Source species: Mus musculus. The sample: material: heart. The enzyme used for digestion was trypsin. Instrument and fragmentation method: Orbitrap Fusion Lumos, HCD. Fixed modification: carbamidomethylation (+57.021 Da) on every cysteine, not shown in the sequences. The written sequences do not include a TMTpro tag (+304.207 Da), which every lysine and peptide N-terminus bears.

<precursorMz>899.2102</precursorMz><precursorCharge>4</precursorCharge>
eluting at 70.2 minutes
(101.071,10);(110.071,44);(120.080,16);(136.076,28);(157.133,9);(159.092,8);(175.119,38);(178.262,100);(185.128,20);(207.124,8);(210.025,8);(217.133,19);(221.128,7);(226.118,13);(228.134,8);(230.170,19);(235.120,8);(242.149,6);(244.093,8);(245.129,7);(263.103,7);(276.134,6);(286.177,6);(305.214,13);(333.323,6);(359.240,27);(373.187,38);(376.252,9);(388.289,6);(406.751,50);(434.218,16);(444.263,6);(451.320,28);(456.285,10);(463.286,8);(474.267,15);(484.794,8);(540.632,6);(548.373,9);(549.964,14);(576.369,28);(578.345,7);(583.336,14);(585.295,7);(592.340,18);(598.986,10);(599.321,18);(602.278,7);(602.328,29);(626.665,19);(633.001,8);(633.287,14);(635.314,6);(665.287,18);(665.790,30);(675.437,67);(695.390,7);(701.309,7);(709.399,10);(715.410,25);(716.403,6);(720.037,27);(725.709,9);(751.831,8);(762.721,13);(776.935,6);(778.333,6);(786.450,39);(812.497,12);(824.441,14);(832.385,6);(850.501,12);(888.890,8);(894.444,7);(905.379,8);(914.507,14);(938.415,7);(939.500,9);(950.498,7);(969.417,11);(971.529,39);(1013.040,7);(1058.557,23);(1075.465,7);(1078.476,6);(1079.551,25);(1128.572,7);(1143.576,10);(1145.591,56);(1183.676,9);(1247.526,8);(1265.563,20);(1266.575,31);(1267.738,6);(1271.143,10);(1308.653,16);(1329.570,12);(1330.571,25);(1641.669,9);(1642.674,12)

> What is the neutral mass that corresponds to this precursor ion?
Evaluating 4 × (m/z − 1.00728) gives 3592.812 Da.

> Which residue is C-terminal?
Arginine, i.e. R.

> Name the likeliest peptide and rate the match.
ASLVHVGSQPHTEFTFDQYSSGQAIQDAIR (confidence 0.99)

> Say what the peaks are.
imm. Q at 101.071, imm. H at 110.071, imm. F at 120.080, imm. Y at 136.076, int(AI-CO) at 157.133, y1 at 175.119, int(AI) at 185.128, int(PH-CO) at 207.124, int(QP) at 226.118, int(PH) at 235.120, int(IQ) at 242.149, int(DQ) at 244.093, int(FD) at 263.103, tag ion at 305.214, y3 at 359.240, b1 at 376.252, b5 2+ at 406.751, b6 2+ at 456.285, b2 at 463.286, y4 at 474.267, b7 2+ at 484.794, a3 at 548.373, b13 3+ at 549.964, b3 at 576.369, b9-H2O 2+ at 583.336, y5-NH3 at 585.295, b9 2+ at 592.340, b14 3+ at 598.986, b14 3+ isotope at 599.321, y5 at 602.328, b4 at 675.437, b11 2+ at 709.399, y6 at 715.410, b17 3+ at 720.037, b18 3+ at 762.721, y7 at 786.450, b5 at 812.497, b13 2+ at 824.441, y8 at 914.507, b15-H2O 2+ at 939.500, y9 at 971.529, b16-H2O 2+ at 1013.040, y10 at 1058.557, b17 2+ at 1079.551, y11-NH3 at 1128.572, b18 2+ at 1143.576, y11 at 1145.591, b9 at 1183.676, y12 at 1308.653

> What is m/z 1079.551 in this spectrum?
m/z 1079.551 corresponds to b17 2+, i.e. the first 17 residues (ASLVHVGSQPHTEFTFD), charge 2+.